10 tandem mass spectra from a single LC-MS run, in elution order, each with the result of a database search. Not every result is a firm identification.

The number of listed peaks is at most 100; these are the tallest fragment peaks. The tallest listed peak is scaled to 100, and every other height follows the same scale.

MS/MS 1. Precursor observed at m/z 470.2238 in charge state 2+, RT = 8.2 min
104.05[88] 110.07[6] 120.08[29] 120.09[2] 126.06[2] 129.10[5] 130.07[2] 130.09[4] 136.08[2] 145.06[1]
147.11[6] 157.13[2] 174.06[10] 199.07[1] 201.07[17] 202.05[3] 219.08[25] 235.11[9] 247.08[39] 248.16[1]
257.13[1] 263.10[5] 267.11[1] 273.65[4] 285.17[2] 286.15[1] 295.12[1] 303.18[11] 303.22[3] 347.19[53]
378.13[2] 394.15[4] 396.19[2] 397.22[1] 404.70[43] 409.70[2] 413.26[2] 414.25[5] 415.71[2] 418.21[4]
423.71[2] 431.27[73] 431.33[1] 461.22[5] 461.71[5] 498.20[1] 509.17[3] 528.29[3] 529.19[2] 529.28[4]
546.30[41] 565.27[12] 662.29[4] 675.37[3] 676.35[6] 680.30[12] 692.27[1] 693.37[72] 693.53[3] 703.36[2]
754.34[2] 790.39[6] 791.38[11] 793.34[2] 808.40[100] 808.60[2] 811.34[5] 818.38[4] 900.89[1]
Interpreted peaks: y1 at 147.11 | y2 at 303.22 | y3 at 431.27 | y4 at 546.30 | y4++ at 273.65 | y5 at 693.37 | y5++ at 347.19 | y6 at 808.40 | y6++ at 404.70 | b2 at 247.08 | b3 at 394.15 | b4 at 509.17 | b6 at 793.34 | y1-H2O at 129.10 | y1-NH3 at 130.09 | y3-H2O at 413.26 | y3-NH3 at 414.25 | y4-H2O at 528.29 | y4-NH3 at 529.28 | y5-H2O at 675.37 | y5-NH3 at 676.35 | y6-H2O at 790.39 | y6-NH3 at 791.38 | y6-NH3++ at 396.19 | a2 at 219.08 | precursor-H2O++ at 461.22 | precursor-NH3++ at 461.71 | int(DF-CO) at 235.11 | int(DF) at 263.10 | int(QR) at 285.17 | int(DFD) at 378.13 | imm(M) at 104.05 | imm(F) at 120.08
Candidates, best first:
1) MDFDQRK, 0.99
Matched intensity: 83%

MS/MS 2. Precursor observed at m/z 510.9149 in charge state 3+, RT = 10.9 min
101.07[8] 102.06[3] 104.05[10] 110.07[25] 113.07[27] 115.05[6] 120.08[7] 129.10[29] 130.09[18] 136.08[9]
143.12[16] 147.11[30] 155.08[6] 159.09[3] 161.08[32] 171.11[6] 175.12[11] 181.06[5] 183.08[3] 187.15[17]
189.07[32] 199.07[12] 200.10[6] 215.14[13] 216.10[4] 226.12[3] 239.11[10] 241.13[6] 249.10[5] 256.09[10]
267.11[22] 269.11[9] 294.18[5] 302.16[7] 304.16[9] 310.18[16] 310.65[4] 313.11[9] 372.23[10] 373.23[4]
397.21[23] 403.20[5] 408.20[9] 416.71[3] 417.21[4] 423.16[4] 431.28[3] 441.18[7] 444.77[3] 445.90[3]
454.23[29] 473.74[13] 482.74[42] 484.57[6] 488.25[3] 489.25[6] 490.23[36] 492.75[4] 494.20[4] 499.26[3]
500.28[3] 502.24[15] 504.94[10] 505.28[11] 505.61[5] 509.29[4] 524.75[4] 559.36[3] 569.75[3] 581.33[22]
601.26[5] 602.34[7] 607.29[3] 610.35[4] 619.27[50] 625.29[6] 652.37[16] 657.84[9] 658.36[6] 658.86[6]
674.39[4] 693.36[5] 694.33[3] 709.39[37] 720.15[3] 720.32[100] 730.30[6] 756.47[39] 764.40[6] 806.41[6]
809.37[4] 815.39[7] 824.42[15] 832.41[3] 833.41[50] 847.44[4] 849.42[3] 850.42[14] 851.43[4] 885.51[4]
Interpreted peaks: y1 at 147.11 | y2 at 294.18 | y6 at 693.36 | y7 at 764.40 | y9++ at 524.75 | b2 at 269.11 | b5++ at 310.65 | b10++ at 569.75 | b11++ at 619.27 | y1-H2O at 129.10 | y1-NH3 at 130.09 | y8-CH4SO at 847.44 | y9-CH4SO++ at 492.75 | imm(E) at 102.06 | imm(M) at 104.05 | imm(H) at 110.07 | imm(F) at 120.08
Candidates, best first:
1) MHTIHM[Oxidation]AGNEVFK, 0.90
Matched intensity: 18%
Likely co-fragmented peptide: GMLTEGEER/2 at m/z 511.24, with y1 at 175.12 | b2 at 189.07 | b3 at 302.16 | y2 at 304.16 | b4 at 403.20 | y4 at 490.23 | y6 at 720.32 | y7 at 833.41

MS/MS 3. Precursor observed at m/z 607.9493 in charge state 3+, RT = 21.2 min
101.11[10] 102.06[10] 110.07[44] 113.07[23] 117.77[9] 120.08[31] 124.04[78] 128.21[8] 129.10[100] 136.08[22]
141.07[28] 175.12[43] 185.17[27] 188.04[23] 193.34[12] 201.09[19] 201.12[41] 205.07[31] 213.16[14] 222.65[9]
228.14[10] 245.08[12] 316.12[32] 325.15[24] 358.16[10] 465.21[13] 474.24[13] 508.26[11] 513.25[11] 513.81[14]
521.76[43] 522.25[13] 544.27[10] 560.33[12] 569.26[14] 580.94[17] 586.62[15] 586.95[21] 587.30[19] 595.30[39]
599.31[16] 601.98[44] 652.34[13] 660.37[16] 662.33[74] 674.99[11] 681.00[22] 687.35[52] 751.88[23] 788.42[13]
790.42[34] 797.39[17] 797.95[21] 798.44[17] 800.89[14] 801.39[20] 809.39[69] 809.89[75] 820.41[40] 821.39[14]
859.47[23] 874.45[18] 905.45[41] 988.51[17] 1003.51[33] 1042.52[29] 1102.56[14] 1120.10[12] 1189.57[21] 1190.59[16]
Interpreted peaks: y4 at 560.33 | y6 at 790.42 | y7 at 905.45 | y8 at 1042.52 | y8++ at 521.76 | y9 at 1189.57 | y9++ at 595.30 | y11++ at 687.35 | y12++ at 751.88 | y13++ at 809.39 | b2 at 205.07 | y1-H2O at 129.10 | y8-NH3++ at 513.25 | y13-NH3++ at 800.89 | b2-CH4SO at 141.07 | b6-CH4SO at 569.26 | precursor-CH4SO+++ at 586.62 | int(DEA) at 316.12 | imm(K) at 101.11 | imm(E) at 102.06 | imm(H) at 110.07 | imm(F) at 120.08 | precursor-CH4SO+++ 13C at 586.95 | y13-NH3++ 13C at 801.39 | y13++ 13C at 809.89
Candidates, best first:
1) GM[Oxidation]DEAIFHDTEAWRK, 0.99
Matched intensity: 47%

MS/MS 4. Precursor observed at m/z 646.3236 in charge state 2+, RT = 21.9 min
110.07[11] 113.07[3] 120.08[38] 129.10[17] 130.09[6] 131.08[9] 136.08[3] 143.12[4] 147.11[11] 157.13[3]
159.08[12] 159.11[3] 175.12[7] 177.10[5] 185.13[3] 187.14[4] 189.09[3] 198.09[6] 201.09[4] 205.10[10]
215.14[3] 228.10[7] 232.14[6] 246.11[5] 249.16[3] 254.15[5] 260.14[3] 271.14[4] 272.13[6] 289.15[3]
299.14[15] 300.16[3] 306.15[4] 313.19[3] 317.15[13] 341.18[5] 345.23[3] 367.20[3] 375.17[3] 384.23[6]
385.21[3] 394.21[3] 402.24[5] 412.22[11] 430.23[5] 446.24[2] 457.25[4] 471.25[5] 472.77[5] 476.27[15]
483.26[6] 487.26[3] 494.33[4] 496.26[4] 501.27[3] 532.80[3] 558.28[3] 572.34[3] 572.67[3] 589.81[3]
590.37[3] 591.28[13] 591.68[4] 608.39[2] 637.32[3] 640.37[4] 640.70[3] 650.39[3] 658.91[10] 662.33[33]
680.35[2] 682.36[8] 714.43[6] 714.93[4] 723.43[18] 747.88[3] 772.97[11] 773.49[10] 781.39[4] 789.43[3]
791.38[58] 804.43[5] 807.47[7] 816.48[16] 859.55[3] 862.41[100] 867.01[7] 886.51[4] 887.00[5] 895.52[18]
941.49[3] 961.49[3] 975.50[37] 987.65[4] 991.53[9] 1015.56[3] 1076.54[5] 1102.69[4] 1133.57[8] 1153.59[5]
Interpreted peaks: y1 at 175.12 | y2 at 232.14 | y3 at 345.23 | y4 at 476.27 | y6 at 662.33 | y7 at 791.38 | y8 at 862.41 | y9 at 975.50 | y10 at 1076.54 | y11 at 1133.57 | b2 at 159.08 | b4 at 317.15 | b5 at 430.23 | b6 at 501.27 | y11-H2O++ at 558.28 | b3-H2O at 198.09 | b4-H2O at 299.14 | b5-H2O at 412.22 | b6-H2O at 483.26 | a2 at 131.08 | a4 at 289.15 | a5 at 402.24 | int(LA-CO) at 157.13 | int(LA) at 185.13 | int(TL-CO) at 187.14 | int(AE) at 201.09 | int(TL) at 215.14 | int(SGT-H2O) at 228.10 | int(SGT) at 246.11 | int(AEA) at 272.13
Candidates, best first:
1) ASGTLAEADMLGR, 0.99
Matched intensity: 49%

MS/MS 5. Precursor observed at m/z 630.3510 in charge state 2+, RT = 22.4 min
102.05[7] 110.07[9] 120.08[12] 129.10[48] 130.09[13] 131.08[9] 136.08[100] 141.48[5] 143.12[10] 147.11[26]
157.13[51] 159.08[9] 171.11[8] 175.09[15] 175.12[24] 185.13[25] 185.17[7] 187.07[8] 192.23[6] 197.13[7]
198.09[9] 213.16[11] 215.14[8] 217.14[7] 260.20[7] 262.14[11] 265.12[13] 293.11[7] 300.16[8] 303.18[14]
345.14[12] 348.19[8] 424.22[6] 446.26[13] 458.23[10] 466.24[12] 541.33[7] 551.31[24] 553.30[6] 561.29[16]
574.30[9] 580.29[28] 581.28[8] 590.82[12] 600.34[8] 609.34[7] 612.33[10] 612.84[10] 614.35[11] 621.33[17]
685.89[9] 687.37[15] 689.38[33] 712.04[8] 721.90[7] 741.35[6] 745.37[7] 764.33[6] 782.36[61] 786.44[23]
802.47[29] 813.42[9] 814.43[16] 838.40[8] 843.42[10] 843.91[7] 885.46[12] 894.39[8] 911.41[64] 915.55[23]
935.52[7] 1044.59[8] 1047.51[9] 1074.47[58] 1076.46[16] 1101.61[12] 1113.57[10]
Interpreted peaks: y1 at 147.11 | y2 at 262.14 | y4 at 446.26 | y5 at 561.29 | y6 at 689.38 | y7 at 802.47 | y8 at 915.55 | y9 at 1044.59 | y10 at 1101.61 | y10++ at 551.31 | b2 at 159.08 | b4 at 345.14 | b5 at 458.23 | b8 at 814.43 | b9 at 885.46 | b11 at 1113.57 | y1-H2O at 129.10 | y1-NH3 at 130.09 | b3-H2O at 198.09 | b6-H2O at 553.30 | a2 at 131.08 | a8 at 786.44 | precursor-H2O++ at 621.33 | int(GEL) at 300.16 | imm(E) at 102.05
Candidates, best first:
1) GTGELIKDALDK, 0.99
Matched intensity: 33%

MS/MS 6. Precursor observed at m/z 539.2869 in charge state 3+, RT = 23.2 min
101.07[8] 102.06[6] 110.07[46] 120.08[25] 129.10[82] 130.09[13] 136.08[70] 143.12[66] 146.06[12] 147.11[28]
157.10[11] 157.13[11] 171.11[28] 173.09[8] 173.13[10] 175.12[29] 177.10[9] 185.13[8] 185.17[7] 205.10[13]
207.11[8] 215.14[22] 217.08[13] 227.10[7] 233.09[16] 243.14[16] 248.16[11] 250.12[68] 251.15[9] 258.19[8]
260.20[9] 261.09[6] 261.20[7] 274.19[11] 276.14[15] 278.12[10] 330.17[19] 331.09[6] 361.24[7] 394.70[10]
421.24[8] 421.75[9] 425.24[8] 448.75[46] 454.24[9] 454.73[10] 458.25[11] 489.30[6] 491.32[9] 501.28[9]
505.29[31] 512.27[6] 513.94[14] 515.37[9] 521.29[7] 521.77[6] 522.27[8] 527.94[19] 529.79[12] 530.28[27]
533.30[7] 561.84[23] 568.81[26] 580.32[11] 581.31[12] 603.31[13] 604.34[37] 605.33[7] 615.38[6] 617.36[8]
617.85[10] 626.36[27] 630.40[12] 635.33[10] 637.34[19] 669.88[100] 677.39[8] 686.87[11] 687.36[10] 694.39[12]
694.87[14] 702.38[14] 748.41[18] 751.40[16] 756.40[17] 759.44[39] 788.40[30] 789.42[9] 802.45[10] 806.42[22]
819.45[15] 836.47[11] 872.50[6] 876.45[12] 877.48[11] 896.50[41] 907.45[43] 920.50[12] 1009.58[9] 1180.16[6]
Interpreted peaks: y1 at 175.12 | y2 at 274.19 | y4 at 515.37 | y4++ at 258.19 | y5 at 630.40 | y6 at 759.44 | y7 at 896.50 | y7++ at 448.75 | y8 at 1009.58 | y8++ at 505.29 | y9++ at 561.84 | y10++ at 626.36 | y11++ at 669.88 | y12++ at 751.40 | y12+++ at 501.28 | b2 at 278.12 | y10-H2O++ at 617.36 | y10-NH3++ at 617.85 | b2-NH3 at 261.09 | a2 at 250.12 | int(SEL) at 330.17 | imm(E) at 102.06 | imm(H) at 110.07 | imm(Y) at 136.08
Candidates, best first:
1) NYSELLHEDLKVR, 0.99
Matched intensity: 37%

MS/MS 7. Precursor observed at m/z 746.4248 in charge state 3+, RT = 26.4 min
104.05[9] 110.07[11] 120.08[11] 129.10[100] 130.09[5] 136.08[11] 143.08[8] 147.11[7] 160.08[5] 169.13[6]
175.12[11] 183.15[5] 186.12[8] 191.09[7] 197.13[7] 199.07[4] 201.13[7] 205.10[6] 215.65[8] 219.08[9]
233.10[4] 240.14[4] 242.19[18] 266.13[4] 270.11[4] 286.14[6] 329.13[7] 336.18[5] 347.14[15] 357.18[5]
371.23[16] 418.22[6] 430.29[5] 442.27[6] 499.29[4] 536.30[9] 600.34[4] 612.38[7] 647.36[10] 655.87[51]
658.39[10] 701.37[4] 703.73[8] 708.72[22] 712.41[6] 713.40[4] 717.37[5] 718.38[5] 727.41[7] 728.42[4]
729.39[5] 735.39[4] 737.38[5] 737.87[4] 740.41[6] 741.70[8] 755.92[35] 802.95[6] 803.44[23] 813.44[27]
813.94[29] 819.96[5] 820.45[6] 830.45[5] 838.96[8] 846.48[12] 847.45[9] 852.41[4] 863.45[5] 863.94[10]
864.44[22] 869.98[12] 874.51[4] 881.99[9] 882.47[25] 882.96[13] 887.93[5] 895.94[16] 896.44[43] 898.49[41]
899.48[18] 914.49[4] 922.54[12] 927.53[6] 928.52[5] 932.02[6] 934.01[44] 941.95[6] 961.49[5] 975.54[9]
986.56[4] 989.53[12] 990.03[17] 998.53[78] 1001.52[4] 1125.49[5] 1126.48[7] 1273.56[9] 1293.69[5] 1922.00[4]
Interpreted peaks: y1 at 175.12 | y3 at 430.29 | y3++ at 215.65 | y13++ at 655.87 | y14++ at 712.41 | y15++ at 755.92 | y16++ at 813.44 | y17++ at 869.98 | y18++ at 898.49 | y19++ at 934.01 | y20++ at 998.53 | y21+++ at 708.72 | b2 at 242.19 | b3 at 371.23 | b4 at 442.27 | b5 at 499.29 | b6 at 612.38 | b7 at 727.41 | b9 at 927.53 | y13-NH3++ at 647.36 | y20-H2O++ at 989.53 | y20-NH3++ at 990.03 | precursor-H2O+++ at 740.41 | int(GLD) at 286.14 | y16++ 13C at 813.94
Candidates, best first:
1) LKEAGLDSIPGGGAEILADRVR, 0.90
Matched intensity: 41%

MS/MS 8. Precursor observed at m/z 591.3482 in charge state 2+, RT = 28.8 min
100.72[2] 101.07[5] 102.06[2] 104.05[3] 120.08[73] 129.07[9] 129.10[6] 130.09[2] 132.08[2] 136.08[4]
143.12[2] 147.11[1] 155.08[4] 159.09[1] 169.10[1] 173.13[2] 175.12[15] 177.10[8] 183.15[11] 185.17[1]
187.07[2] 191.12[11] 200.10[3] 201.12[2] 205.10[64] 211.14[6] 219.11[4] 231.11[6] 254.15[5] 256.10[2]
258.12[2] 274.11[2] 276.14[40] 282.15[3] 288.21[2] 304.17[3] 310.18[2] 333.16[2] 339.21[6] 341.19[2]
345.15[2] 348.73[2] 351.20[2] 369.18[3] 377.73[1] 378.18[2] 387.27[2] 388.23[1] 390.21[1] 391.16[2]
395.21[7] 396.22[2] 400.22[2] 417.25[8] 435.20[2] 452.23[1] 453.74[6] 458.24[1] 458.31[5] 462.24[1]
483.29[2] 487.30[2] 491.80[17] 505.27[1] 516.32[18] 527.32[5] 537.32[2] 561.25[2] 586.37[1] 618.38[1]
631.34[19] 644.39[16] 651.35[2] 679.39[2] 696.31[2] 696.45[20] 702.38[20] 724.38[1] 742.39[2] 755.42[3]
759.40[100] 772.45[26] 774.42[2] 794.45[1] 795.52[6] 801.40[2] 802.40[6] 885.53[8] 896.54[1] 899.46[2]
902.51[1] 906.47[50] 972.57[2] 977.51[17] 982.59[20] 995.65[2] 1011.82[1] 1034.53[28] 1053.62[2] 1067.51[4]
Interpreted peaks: y1 at 175.12 | y2 at 288.21 | y3 at 387.27 | y4 at 458.31 | y5 at 644.39 | y6 at 772.45 | y7 at 885.53 | y8 at 982.59 | y8++ at 491.80 | y9 at 1053.62 | y9++ at 527.32 | b2 at 129.07 | b3 at 200.10 | b7 at 724.38 | y6-NH3 at 755.42 | y8-NH3++ at 483.29 | a2 at 101.07 | imm(W) at 159.09
Candidates, best first:
1) GAAPIQWAVIR, 0.99
Matched intensity: 18%
Likely co-fragmented peptide: FGAFGADVLER/2 at m/z 591.30, with b2 at 205.10 | b3 at 276.14 | y2 at 304.17 | y3 at 417.25 | y4 at 516.32 | y5 at 631.34 | y6 at 702.38 | y7 at 759.40 | y8 at 906.47 | y9 at 977.51 | y10 at 1034.53

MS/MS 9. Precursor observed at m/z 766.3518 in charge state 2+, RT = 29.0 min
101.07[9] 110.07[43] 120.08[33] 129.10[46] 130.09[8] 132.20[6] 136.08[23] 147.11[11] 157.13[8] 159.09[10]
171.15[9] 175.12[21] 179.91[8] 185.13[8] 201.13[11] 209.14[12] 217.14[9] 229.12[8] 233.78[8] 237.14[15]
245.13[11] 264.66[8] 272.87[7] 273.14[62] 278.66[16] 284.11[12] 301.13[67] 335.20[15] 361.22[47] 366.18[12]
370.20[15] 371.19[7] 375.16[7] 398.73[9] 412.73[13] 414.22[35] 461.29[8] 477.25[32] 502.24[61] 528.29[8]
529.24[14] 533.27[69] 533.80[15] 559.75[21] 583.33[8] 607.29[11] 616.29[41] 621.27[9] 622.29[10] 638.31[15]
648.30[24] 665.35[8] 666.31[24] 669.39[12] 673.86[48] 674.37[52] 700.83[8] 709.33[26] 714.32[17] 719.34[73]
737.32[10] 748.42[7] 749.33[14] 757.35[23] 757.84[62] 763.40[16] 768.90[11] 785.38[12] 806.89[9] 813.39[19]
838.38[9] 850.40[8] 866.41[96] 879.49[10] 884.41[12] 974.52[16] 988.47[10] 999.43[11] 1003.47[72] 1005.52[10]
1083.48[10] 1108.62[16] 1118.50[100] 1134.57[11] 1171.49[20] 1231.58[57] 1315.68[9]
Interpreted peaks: y1 at 175.12 | y3 at 361.22 | y5 at 533.27 | y6 at 648.30 | y7 at 719.34 | y8 at 866.41 | y9 at 1003.47 | y9++ at 502.24 | y10 at 1118.50 | y10++ at 559.75 | y11 at 1231.58 | y11++ at 616.29 | y12++ at 709.33 | b2 at 301.13 | b3 at 414.22 | b4 at 529.24 | b5 at 666.31 | b7 at 884.41 | b8 at 999.43 | b10 at 1171.49 | y2-NH3 at 245.13 | y11-H2O++ at 607.29 | b2-NH3 at 284.11 | a2 at 273.14 | a5 at 638.31 | precursor-H2O++ at 757.35 | precursor-NH3++ at 757.84 | int(LD-CO) at 201.13 | int(LD) at 229.12 | imm(H) at 110.07 | imm(F) at 120.08 | imm(W) at 159.09
Candidates, best first:
1) NWLDHFADGDVSR, 0.99
Matched intensity: 62%

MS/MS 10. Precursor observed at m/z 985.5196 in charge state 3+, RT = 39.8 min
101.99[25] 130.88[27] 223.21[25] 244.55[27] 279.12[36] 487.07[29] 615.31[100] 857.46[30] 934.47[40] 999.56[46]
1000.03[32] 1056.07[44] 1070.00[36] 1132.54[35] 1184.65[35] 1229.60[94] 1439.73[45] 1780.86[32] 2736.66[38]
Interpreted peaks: y10 at 1132.54 | y11 at 1229.60 | y11++ at 615.31 | y13 at 1439.73 | b2 at 279.12
Candidates, best first:
1) MFTFVSVAHLGPEVPIPTDESLPESVR, 0.60
2) none of these, 0.40

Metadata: Material from Acididesulfobacillus acetoxydans was analysed. Recorded for this sample: strain: DSM 29876; material: cells; medium: anoxic basal medium with glycerol and yeast extract; time: mid-exponential phase; treatment: nitrate as electron acceptor (20 mM nitrate). The proteins were cleaved with trypsin. Fragmentation: HCD; instrument: Orbitrap Exploris 480.